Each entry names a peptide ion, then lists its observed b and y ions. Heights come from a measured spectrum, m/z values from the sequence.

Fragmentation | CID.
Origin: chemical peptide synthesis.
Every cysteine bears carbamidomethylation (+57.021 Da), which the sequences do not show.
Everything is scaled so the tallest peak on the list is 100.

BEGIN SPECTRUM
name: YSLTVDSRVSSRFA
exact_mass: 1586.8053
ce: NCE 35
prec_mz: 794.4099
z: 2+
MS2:
455.249   100% y8++, 749.886   45% b13++, 676.352   36% b12++,
909.490   17% y8, 666.357   15% y6, 567.289   11% y5,
679.330   11% b6, 669.362   10% y12++, 612.820   7% y11++,
766.362   7% b7, 712.878   5% y13++, 922.463   5% b8,
480.257   4% y4, 1021.531   4% b9, 1024.517   4% y9,
465.234   3% b4, 512.762   3% y9++, 1108.563   3% b10,
251.103   2% b2, 411.733   2% y7++, 562.296   2% y10++,
564.303   2% b5, 598.301   2% b11++, 822.458   1% y7,
1123.585   1% y10, 1195.595   1% b11
END SPECTRUM

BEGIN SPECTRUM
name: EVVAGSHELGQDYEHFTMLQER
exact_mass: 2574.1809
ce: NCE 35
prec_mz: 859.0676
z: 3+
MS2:
1088.990   100% y18++, 1124.508   89% y19++, 777.392   84% y6,
827.370   72% y13++, 924.461   61% y7, 677.316   49% y10++,
1174.042   48% y20++, 1016.963   38% y16++, 883.912   37% y14++,
531.263   35% y8++, 948.433   34% y15++, 826.371   33% b15++,
1061.520   33% y8, 1060.479   30% y17++, 676.345   22% y5,
899.905   22% b16++, 1222.570   18% b12, 809.379   16% b8,
545.304   14% y4, 922.463   14% b9, 1514.676   11% b14,
432.220   10% y3, 950.429   10% b17++, 1072.491   10% b19++,
680.336   9% b7, 1201.042   9% b21++, 1223.576   9% y21++,
595.785   8% y9++, 1107.543   8% b11, 1136.521   8% b20++,
1190.562   8% y9, 734.830   6% y11++, 798.859   6% y12++,
1353.626   6% y10, 399.224   4% b4, 979.484   4% b10,
1015.949   4% b18++, 304.162   3% y2, 328.187   3% b3,
554.275   3% b11++, 693.320   3% b13++, 757.842   3% b14++,
1385.633   3% b13, 1468.653   3% y11, 456.245   1% b5,
461.735   1% b9++, 543.277   1% b6, 611.789   1% b12++,
1653.733   1% y13
END SPECTRUM

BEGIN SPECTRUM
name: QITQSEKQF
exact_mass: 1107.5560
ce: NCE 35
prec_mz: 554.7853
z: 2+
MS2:
766.373   100% y6, 472.246   66% b8++, 815.426   39% b7,
166.086   17% y1, 490.756   17% y8++, 943.484   10% b8,
294.145   7% y2, 422.240   7% y3, 471.256   7% b4,
687.331   7% b6, 242.150   5% b2, 383.690   5% y6++,
408.217   5% b7++, 434.214   5% y7++, 638.314   2% y5
END SPECTRUM

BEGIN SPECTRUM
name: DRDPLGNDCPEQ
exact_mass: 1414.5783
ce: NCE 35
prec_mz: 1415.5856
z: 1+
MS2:
883.390   100% b8, 1300.559   88% y11, 1029.431   30% y9,
768.363   23% b7, 1269.516   23% b11, 1043.421   7% b9,
1144.458   3% y10, 533.202   2% y4, 654.321   2% b6,
819.294   2% y7
END SPECTRUM

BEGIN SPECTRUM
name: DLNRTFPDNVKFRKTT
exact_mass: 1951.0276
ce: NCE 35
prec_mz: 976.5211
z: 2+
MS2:
919.008   100% y15++, 959.458   87% b8, 993.584   67% y8,
866.468   12% b14++, 802.421   11% b13++, 844.431   9% b7,
1205.664   7% y10, 862.466   6% y14++, 747.378   5% b6,
916.992   5% b15++, 1453.780   5% y12, 879.541   4% y7,
1300.664   4% b11, 1352.732   4% y11, 499.262   3% b4,
652.378   3% y5, 780.473   3% y6, 1073.501   3% b9,
505.309   2% y4, 600.310   2% b5, 724.370   2% b12++,
805.444   2% y13++, 1172.569   2% b10, 603.336   1% y10++,
1447.733   1% b12
END SPECTRUM

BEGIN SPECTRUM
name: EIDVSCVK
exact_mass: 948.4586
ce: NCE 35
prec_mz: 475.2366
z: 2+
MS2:
493.244   100% y4, 707.339   16% y6, 406.212   8% y3,
457.229   7% b4, 592.312   7% y5, 243.134   5% b2,
354.173   4% y6++, 147.113   2% y1, 246.181   2% y2
END SPECTRUM

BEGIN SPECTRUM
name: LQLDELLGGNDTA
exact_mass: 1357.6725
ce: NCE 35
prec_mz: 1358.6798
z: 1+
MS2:
1269.632   100% b12, 825.472   51% b7, 1168.584   48% b11,
1053.557   28% b10, 1117.537   22% y11, 647.299   20% y7,
882.493   19% b8, 712.388   17% b6, 760.384   17% y8,
939.515   16% b9, 889.426   10% y9, 1004.453   7% y10,
599.304   4% b5, 470.261   2% b4, 1245.596   2% y12,
534.215   1% y6
END SPECTRUM

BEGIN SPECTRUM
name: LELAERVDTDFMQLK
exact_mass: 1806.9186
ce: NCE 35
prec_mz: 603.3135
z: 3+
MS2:
783.403   100% y13++, 726.861   22% y12++, 243.134   11% b2,
847.925   10% y14++, 691.343   7% y11++, 774.872   6% b13++,
356.218   3% b3, 463.751   2% b8++, 571.788   2% b10++,
626.821   2% y10++, 666.364   2% y5, 781.391   2% y6,
831.414   2% b14++, 882.439   2% y7, 519.296   1% y4,
997.466   1% y8
END SPECTRUM

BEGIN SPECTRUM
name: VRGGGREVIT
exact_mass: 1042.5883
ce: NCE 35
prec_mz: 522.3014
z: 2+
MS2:
462.772   100% b9++, 788.426   67% y8, 406.230   51% b8++,
356.696   41% b7++, 472.767   40% y9++, 256.177   13% b2,
292.175   13% b6++, 427.241   7% b5, 731.405   6% y7,
233.150   4% y2, 924.537   4% b9, 313.198   2% b3,
332.218   2% y3, 370.220   2% b4, 461.261   2% y4,
583.342   2% b6, 674.383   2% y6, 811.453   2% b8
END SPECTRUM

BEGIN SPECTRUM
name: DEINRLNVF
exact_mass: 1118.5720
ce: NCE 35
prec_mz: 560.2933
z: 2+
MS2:
477.754   100% b8++, 954.500   26% b8, 855.432   20% b7,
741.389   12% b6, 762.426   9% y6, 265.155   8% y2,
428.220   7% b7++, 875.510   7% y7, 245.077   5% b2,
492.282   5% y4, 628.305   5% b5, 379.198   4% y3,
472.204   4% b4, 166.086   3% y1, 358.161   3% b3,
438.259   3% y7++, 502.780   3% y8++, 648.383   2% y5,
314.656   1% b5++, 371.198   1% b6++
END SPECTRUM

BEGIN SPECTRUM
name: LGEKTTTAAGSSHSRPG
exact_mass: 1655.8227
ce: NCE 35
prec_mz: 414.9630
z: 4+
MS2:
515.253   100% y16+++, 463.726   47% y10++, 392.688   36% y8++,
428.250   35% b4, 514.249   20% y11++, 496.246   18% y15+++,
401.719   13% b8++, 509.264   13% b11++, 465.748   12% b10++,
343.169   11% y11+++, 309.486   9% y10+++, 366.200   6% b7++,
453.232   5% y14+++, 285.807   4% y9+++, 731.393   4% b7,
171.113   3% b2, 437.237   3% b9++, 564.773   3% y12++,
630.346   3% b6, 173.092   2% y2, 300.155   2% b3,
315.676   2% b6++, 364.178   2% y7++, 376.851   2% y12+++,
527.938   2% b16+++, 615.297   2% y13++, 802.430   2% b8,
277.146   1% y5++, 529.298   1% b5
END SPECTRUM

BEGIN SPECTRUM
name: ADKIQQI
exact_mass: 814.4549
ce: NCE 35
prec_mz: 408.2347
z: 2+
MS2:
684.367   100% b6, 556.309   82% b5, 260.160   56% y2,
342.687   56% b6++, 629.398   38% y5, 132.102   24% y1,
428.250   24% b4, 187.071   22% b2, 388.219   20% y3,
501.303   20% y4, 315.166   16% b3, 372.716   7% y6++,
744.425   4% y6, 278.658   2% b5++
END SPECTRUM

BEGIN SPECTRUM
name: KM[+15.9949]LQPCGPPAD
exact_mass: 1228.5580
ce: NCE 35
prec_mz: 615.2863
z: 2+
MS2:
713.292   100% y7, 517.280   51% b4, 548.768   18% b10++,
399.187   12% y4, 831.385   12% b7, 774.364   11% b6,
456.209   10% y5, 389.222   6% b3, 841.351   6% y8,
302.135   4% y3, 928.438   4% b8, 387.685   3% b6++,
954.435   3% y9, 513.249   2% b9++, 276.138   1% b2
END SPECTRUM

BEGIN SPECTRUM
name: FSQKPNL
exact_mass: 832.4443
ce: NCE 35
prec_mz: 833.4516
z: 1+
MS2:
491.261   100% b4, 702.357   63% b6, 471.293   58% y4,
363.166   56% b3, 343.198   26% y3, 599.351   18% y5,
588.314   13% b5, 686.383   10% y6, 235.108   2% b2
END SPECTRUM